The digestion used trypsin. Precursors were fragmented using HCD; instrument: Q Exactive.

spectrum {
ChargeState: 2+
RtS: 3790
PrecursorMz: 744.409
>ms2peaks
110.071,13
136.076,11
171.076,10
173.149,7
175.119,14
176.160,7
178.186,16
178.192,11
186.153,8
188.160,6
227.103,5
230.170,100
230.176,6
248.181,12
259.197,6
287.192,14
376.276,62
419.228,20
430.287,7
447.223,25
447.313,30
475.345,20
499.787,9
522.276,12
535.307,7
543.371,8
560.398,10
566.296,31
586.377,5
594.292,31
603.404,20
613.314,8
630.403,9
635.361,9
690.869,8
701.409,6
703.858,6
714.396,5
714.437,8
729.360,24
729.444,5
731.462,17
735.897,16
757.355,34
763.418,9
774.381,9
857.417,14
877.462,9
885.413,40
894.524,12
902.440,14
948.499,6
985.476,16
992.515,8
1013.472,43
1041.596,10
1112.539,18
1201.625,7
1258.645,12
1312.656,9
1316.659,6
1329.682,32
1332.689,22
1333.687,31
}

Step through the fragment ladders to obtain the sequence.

A neutral mass of 1486.803 Da follows from the precursor at m/z 744.409 with charge 2+.

Beginning at water plus a proton (19.018), read the y ions from the C-terminus:
y1 376.276: +357.258 = K(+229.16)
y2 475.345: +99.069 = V
y3 603.404: +128.059 = Q
y4 731.462: +128.058 = Q
y5 894.524: +163.062 = Y
y6 1041.596: +147.072 = F
y7 1201.625: +160.029 = C(+57.02)
MH+ - last y ion: 286.19 = G with the terminal +229.16

Starting from a proton (1.007), the b series reads from the N-terminus:
b1 287.192: +286.185 = G with the terminal +229.16
b2 447.223: +160.031 = C(+57.02)
b3 594.292: +147.069 = F
b4 757.355: +163.063 = Y
b5 885.413: +128.058 = Q
b6 1013.472: +128.059 = Q
b7 1112.539: +99.067 = V
Whole peptide (MH+, less water) minus the last b ion: 357.26 = K(+229.16)

Record: peptide [+229.1629]-GC[+57.0215]FYQQVK[+229.1629], matched; mass 1486.801 Da, calculated.

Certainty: 99%
What each peak is: 230.170 [tag ion], 376.276 [y1], 1013.472 [b6], 885.413 [b5], 757.355 [b4], 594.292 [b3], 566.296 [a3], 447.223 [b2], 729.360 [a4], 475.345 [y2], 419.228 [a2], 603.404 [y3], 1112.539 [b7], 731.462 [y4], 735.897 [prec-NH3++], 985.476 [a6], 857.417 [a5], 287.192 [b1], 894.524 [y5], 136.076 [Y immonium], 1041.596 [y6], 714.437 [y4-NH3], 1201.625 [y7], 259.197 [a1], 586.377 [y3-NH3]